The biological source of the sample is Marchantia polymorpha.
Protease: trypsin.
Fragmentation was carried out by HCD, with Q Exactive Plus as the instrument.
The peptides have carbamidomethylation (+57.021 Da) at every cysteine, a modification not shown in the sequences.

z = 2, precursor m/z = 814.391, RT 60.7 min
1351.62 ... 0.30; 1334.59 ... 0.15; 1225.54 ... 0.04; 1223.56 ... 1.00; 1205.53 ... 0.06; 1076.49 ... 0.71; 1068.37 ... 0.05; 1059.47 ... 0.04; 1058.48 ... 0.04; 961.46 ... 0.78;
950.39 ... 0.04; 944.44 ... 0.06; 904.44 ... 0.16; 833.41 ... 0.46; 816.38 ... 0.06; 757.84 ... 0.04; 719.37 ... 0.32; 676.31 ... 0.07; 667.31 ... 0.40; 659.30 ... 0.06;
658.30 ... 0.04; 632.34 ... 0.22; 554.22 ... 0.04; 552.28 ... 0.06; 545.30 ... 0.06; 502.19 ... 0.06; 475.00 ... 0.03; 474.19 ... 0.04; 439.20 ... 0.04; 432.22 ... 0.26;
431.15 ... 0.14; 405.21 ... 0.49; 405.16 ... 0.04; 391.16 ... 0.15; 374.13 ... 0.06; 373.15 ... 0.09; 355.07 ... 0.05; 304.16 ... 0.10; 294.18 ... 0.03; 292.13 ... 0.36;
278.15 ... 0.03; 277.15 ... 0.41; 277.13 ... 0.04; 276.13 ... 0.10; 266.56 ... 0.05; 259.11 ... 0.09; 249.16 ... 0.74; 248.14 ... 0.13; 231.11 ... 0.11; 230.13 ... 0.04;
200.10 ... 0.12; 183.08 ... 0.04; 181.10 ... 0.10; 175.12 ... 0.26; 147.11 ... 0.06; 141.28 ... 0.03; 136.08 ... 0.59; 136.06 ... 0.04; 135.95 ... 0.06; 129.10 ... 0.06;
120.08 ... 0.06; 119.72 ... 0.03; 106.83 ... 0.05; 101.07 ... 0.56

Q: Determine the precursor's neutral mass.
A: 1626.767 Da [(m/z − 1.00728) × 2].

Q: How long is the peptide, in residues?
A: 14 amino acid residues.

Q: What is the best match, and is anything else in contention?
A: IYQFN(+0.98)GANSSIQER
Reliability: 0.99

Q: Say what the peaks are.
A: 101.07 -> imm. Q; 120.08 -> imm. F; 136.08 -> imm. Y; 175.12 -> y1; 248.14 -> int(QF-CO); 249.16 -> a2; 276.13 -> int(QF); 277.15 -> b2; 292.13 -> int(YQ); 304.16 -> y2; 391.16 -> int(QFN(+0.98)); 405.21 -> b3; 432.22 -> y3; 439.20 -> int(YQF); 545.30 -> y4; 552.28 -> b4; 554.22 -> int(YQFN(+0.98)); 632.34 -> y5; 667.31 -> b5; 676.31 -> y12++; 719.37 -> y6; 757.84 -> y13++; 816.38 -> y7-NH3; 833.41 -> y7; 904.44 -> y8; 944.44 -> y9-NH3; 961.46 -> y9; 1058.48 -> y10-H2O; 1059.47 -> y10-NH3; 1076.49 -> y10; 1223.56 -> y11; 1334.59 -> y12-NH3; 1351.62 -> y12